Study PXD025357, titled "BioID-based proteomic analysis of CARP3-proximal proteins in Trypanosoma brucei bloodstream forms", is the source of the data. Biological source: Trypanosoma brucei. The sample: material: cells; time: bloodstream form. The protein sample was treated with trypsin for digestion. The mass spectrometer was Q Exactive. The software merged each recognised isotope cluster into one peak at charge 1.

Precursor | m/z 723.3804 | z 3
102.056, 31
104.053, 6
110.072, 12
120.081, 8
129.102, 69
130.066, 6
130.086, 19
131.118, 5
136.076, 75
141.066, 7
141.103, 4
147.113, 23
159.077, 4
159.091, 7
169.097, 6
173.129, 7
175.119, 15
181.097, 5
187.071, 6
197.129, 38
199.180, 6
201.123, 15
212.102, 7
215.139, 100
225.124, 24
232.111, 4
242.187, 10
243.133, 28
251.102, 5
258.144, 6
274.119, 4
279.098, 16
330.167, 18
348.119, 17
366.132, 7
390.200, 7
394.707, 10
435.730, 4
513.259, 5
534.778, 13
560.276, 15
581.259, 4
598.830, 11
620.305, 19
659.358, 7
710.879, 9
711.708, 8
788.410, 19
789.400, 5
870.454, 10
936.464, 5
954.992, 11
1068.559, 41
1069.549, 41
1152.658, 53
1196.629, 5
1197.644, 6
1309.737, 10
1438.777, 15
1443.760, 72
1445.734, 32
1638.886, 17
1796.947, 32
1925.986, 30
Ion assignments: 147.113 y1, 390.200 y3, 620.305 y5, 870.454 y7, 435.730 y7^2, 1068.559 y9, 534.778 y9^2, 1196.629 y10, 598.830 y10^2, 1309.737 y11, 1438.777 y12, 1638.886 y14, 1796.947 y16, 1925.986 y17, 243.133 b2, 1197.644 b11, 129.102 y1-H2O, 130.086 y1-NH3, 258.144 y2-H2O, 130.066 y2-NH3^2, 710.879 y12-H2O^2, 954.992 y17-NH3^2, 225.124 b2-H2O, 102.056 a1, 215.139 a2, 141.066 GT-H2O internal, 159.077 GT internal, 173.129 SI-CO internal, 187.071 EG internal, 201.123 SI internal, 242.187 LK internal, 330.167 SIE internal, 104.053 Imm-M, 110.072 Imm-H
Suggested sequence: ELEGTSIELKPTHIVMNEK [firm]
Formula: C94H158N24O32S; Calculated monoisotopic mass: 2167.1195 Da; Error: -0.0 ppm; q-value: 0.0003; Neutral mass: 2167.119 Da